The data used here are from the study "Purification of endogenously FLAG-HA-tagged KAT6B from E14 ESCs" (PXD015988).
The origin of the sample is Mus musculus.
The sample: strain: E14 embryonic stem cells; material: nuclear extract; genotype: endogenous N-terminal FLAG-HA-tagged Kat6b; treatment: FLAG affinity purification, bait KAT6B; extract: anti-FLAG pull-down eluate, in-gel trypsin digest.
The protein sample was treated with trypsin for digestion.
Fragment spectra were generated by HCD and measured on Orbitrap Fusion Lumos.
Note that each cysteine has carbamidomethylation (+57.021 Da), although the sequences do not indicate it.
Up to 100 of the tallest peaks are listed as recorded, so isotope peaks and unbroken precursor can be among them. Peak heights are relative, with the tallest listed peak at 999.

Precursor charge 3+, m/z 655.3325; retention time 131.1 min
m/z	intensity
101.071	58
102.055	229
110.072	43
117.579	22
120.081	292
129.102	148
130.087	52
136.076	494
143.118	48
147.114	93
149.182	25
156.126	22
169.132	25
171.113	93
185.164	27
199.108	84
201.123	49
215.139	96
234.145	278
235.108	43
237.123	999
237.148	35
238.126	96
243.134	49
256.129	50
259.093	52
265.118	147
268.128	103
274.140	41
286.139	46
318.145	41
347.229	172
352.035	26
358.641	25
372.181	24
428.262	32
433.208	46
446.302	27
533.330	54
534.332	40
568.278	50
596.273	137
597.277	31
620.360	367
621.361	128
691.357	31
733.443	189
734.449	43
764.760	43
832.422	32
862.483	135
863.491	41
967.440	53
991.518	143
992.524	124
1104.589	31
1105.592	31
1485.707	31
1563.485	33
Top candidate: TYPTSFYLEEISSVISK
Estimated confidence: high
Mods: none
Molecular formula: C91H138N18O30
Theoretical neutral mass: 1962.9826 Da
Mass error: -3.5 ppm
Matched intensity: 86%
Bond coverage: 10 of 16
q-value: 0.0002
Taxon: Mus musculus
Residues whose order the peaks leave open: T1-Y2, P3-L8
Peak identities: 102.055 imm(E), 120.081 imm(F), 129.102 y1-H2O, 130.087 y1-NH3, 136.076 imm(Y), 147.114 y1, 171.113 internal PT-CO, 199.108 internal PT, 201.123 internal IS, 215.139 y4-NH3++, 234.145 y2, 235.108 internal SF, 237.123 a2, 238.126 a2 13C, 243.134 internal LE, 256.129 internal SSV-H2O, 259.093 internal EE, 265.118 b2, 268.128 internal PTS-H2O, 274.140 internal SSV, 286.139 internal PTS, 347.229 y3, 433.208 internal PTSF, 446.302 y4, 533.330 y5, 596.273 internal PTSFY, 597.277 internal PTSFY 13C, 620.360 y6, 621.361 y6 13C, 733.443 y7, 734.449 y7 13C, 862.483 y8, 863.491 y8 13C, 991.518 y9, 992.524 y9 13C